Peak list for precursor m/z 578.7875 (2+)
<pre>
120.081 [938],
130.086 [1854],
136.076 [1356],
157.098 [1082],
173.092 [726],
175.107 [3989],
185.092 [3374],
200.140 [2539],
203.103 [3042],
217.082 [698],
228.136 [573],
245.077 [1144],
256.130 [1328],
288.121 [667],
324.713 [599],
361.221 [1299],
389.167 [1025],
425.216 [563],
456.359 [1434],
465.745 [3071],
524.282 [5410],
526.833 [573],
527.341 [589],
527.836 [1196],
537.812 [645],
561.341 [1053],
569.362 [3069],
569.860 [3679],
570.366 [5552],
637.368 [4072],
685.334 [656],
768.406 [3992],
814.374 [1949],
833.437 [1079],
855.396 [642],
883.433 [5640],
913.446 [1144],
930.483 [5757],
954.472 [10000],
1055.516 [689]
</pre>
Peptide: TTADMIYSRV
Assignment confidence: 99%
Could also be: none found
Formula: C49H81N13O17S; Monoisotopic mass: 1155.5594 Da; Error: +0.9 ppm; Backbone bonds with an ion: 7 of 9; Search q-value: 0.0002; From protein: E3 ubiquitin-protein ligase RNF213 (RNF213, Q63HN8); Location: 2455-2464; Taxon: Homo sapiens; Precursor neutral mass: 1155.560 Da
Matched peaks: immonium Y at 136.076, internal-TA at 173.092, a2 at 175.107, b2-H2O at 185.092, b2 at 203.103, b3-H2O at 256.130, internal-TAD at 288.121, y3 at 361.221, b4 at 389.167, y4 at 524.282, y5 at 637.368, y6 at 768.406, y7 at 883.433, y8 at 954.472, y9 at 1055.516

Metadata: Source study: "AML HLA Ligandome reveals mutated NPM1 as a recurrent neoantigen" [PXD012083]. Material from Homo sapiens was analysed. Recorded for this sample: clinical group: acute myeloid leukemia; extract: HLA-bound peptides (immunoprecipitation). Proteolytic digestion was not part of the sample preparation. Fragmented by HCD.